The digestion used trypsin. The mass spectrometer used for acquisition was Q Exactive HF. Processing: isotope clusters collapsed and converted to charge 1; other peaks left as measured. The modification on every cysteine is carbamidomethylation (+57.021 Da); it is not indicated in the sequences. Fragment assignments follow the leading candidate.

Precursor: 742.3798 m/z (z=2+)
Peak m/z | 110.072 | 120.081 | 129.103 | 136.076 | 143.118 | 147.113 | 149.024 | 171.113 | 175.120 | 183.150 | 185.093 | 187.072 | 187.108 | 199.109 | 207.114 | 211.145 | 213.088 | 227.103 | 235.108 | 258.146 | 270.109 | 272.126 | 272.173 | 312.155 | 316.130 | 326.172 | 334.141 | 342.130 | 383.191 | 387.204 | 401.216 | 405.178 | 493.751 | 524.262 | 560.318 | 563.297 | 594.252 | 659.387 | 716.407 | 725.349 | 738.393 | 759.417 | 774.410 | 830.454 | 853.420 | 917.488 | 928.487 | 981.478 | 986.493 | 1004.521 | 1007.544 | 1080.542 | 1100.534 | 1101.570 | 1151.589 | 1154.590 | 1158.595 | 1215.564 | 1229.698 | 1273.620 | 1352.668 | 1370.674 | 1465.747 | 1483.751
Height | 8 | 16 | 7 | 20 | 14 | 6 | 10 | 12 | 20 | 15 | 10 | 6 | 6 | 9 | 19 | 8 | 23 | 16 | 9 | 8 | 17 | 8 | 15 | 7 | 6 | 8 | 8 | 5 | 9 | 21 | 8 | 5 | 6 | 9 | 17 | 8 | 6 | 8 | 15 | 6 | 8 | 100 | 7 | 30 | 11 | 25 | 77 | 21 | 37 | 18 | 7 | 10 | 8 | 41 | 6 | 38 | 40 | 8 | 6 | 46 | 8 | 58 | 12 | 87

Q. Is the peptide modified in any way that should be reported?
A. Nope.

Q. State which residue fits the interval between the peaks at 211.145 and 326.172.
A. The match is aspartate (D): gap 115.027, residue mass 115.027.

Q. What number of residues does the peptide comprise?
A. 14 residues.

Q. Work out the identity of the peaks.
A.
mz,ion
136.076,immonium Y
175.120,y1
183.150,a2
185.093,internal PS
211.145,b2
213.088,internal PD
270.109,internal PDG
272.126,internal PSS
272.173,y2
326.172,b3
383.191,b4
563.297,y4
725.349,b8
759.417,y6
830.454,y7
917.488,y8
1004.521,y9
1101.570,y10
1158.595,y11
1273.620,y12
1352.668,y13-18
1370.674,y13
1483.751,precursor

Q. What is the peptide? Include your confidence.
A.
* LPDGPSSAPVYQPR	firm, 99%

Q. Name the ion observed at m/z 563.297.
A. What appears at m/z 563.297 is y4, namely the last 4 residues (YQPR), charge 1+.

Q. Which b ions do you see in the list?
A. b2, b3, b4 and b8.

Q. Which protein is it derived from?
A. Large membrane protein (SRIMR7_30230, A0ABY3Z818), residues 108 to 121.

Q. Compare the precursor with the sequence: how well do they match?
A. The expected m/z is 742.3806, making the error -1.1 ppm.